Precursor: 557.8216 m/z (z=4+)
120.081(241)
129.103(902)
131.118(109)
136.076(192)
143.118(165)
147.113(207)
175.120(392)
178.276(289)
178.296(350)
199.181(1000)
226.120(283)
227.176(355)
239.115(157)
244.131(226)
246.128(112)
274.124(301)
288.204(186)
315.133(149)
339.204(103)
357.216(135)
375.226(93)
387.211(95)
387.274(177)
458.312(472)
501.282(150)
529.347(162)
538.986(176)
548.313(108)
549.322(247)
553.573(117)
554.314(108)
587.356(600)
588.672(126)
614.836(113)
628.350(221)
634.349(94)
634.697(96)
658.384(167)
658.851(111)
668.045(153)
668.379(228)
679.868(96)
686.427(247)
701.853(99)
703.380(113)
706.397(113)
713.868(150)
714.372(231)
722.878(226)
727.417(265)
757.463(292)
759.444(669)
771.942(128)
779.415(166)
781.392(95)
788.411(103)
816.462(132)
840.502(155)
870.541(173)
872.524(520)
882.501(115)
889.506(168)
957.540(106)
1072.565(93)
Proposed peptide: LLTHHKDHFTKLAVEAVLR
Probability: 0.99
Modified residues: none | Formula: C102H166N30O26 | Share of listed intensity explained: 41% | Bond coverage: 11 of 18 | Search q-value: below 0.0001 | Order taken from the database: H5-K11
Annotated peaks: a2 at 199.181, y5 at 587.356, y4 at 458.312, y1 at 175.120, b2 at 227.176, y7 at 757.463, b12-H2O²⁺ at 727.417, y6 at 686.427, Imm-F at 120.081, y17³⁺ 13C at 668.379, y2 at 288.204, y3 at 387.274, y8 at 870.541, y17³⁺ at 668.045, y17⁴⁺ at 501.282, b6-NH3²⁺ at 357.216, b13²⁺ at 771.942, y15³⁺ at 588.672, precursor-NH3⁴⁺ at 553.573, y15²⁺ at 882.501, b11²⁺ at 679.868, y16³⁺ at 634.349

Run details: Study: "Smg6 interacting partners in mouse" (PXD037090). Taxon: Mus musculus. Sample conditions: material: chromatoid body from testis; genotype: control (Smg6 floxed, Ngn3-Cre negative); extract: DDX4 immunoprecipitation (chromatoid body isolation). Digestion of the proteins employed trypsin. Fragmentation was carried out by HCD, with LTQ Orbitrap Elite as the instrument.